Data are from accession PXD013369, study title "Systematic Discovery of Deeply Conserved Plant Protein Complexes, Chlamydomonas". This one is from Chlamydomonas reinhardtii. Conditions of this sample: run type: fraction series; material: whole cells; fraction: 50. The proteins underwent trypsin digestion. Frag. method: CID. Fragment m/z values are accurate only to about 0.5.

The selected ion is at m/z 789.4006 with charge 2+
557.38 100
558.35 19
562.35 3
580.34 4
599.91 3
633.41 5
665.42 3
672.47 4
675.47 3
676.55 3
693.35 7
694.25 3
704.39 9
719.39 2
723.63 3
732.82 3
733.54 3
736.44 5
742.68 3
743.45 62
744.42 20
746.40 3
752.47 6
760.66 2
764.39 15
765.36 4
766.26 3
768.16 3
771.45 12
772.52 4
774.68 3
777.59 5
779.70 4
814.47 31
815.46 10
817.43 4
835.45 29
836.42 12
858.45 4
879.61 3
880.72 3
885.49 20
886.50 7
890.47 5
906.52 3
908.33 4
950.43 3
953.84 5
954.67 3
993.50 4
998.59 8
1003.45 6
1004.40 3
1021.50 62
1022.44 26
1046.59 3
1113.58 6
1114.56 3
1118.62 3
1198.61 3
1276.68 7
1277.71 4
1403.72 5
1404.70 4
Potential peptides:
1) MAVYDLAAWPWVR 99%
Molecular formula: C76H108N18O17S
Error: +0.4 ppm
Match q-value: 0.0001
Taxon: Chlamydomonas reinhardtii
Precursor neutral mass: 1576.787 Da
Peak identities:
y4	557.38
y5	743.45
y6	814.47
y7	885.49
y8	998.59
y9	1113.58
b5	580.34
b6	693.35
b7	764.39
b8	835.45
b9	1021.50
b10	1118.62
b12	1403.72
b5-H2O	562.35
b7-H2O	746.40
b8-H2O	817.43
b9-H2O	1003.45
a7	736.44
a9	993.50
y4 iso1	558.35
b6 iso1	694.25
y5 iso1	744.42
b7 iso1	765.36
y6 iso1	815.46
b8 iso1	836.42
y7 iso1	886.50
b9-H2O iso1	1004.40
b9 iso1	1022.44
y9 iso1	1114.56
b12 iso1	1404.70